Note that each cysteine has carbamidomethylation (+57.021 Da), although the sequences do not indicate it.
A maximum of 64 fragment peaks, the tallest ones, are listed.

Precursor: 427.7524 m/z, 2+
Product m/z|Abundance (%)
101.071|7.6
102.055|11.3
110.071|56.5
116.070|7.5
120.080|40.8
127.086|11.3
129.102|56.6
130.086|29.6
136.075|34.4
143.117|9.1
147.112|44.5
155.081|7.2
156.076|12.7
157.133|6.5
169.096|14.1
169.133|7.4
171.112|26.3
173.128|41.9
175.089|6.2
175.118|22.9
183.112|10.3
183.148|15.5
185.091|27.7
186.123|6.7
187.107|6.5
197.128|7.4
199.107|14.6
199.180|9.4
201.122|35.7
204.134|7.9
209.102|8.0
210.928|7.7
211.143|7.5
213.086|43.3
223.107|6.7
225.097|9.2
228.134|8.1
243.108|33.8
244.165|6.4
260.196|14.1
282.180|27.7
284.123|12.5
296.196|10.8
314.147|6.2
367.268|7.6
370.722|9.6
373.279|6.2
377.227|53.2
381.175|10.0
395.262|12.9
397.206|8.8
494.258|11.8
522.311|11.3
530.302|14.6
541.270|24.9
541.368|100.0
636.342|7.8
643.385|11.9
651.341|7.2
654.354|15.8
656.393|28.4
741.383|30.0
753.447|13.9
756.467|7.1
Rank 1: TPDPALLK - firm, 99%
Modifications: none | Chemical formula: C39H67N9O12 | Precursor mass error: -0.8 ppm | Cleavages seen: 6 of 7 | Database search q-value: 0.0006 | Protein match: Splicing factor 3B subunit 1 (LOC116293217, A0A6P8HJB8) | Location: 148-155 | Residues the ladder does not order: P4-A5
Assignments:
mz,ion
147.11,y1
260.20,y2
373.28,y3
541.37,y5
656.39,y6
753.45,y7
377.23,y7^2+
199.11,b2
129.10,y1-18
130.09,y1-17
171.11,a2
282.18,internal PAL
284.12,internal DPA
381.18,internal PDPA
395.26,internal PALL
397.21,internal DPAL
494.26,internal PDPAL

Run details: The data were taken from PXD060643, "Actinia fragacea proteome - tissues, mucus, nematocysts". Source species: Actinia fragacea. Experimental condition: extract: SDT buffer protein extract, trypsin digest. Cleavage enzyme: trypsin. The mass spectrometer used for acquisition was Q Exactive HF.